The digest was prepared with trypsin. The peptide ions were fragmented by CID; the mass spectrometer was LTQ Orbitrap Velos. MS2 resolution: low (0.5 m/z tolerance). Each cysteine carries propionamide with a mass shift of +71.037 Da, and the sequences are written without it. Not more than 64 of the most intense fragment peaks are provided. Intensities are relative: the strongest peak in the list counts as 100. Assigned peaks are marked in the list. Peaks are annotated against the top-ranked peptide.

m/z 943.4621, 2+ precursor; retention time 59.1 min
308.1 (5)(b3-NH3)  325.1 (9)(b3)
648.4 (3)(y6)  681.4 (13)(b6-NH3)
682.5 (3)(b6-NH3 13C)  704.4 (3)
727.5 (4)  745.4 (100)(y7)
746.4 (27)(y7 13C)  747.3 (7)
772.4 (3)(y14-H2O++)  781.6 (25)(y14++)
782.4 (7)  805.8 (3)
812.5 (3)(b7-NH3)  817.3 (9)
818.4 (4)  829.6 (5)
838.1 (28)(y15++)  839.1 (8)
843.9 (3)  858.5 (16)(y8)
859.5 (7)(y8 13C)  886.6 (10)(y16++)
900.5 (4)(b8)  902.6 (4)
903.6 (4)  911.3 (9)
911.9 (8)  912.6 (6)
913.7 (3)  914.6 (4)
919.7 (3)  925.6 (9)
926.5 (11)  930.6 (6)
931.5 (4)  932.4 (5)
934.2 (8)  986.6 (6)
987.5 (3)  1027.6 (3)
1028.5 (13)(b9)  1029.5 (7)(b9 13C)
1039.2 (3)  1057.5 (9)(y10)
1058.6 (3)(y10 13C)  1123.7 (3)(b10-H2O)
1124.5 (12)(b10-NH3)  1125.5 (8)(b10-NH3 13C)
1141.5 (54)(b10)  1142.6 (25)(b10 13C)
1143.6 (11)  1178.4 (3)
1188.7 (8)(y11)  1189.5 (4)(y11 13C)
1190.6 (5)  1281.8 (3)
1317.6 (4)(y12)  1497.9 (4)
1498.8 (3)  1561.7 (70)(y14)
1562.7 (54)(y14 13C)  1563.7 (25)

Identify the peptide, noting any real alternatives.
#1 NPIPFEMAQIPGPEM(ox)AK (prob. 99%)

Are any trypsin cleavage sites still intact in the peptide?
The peptide contains none.

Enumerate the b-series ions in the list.
b3, b8, b9 and b10.

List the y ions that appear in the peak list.
y6, y7, y8, y10, y11, y12, y14, y15 and y16.

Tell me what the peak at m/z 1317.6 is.
Peak at m/z 1317.6, assigned y12: the last 12 residues (EMAQIPGPEMAK), charge 1+.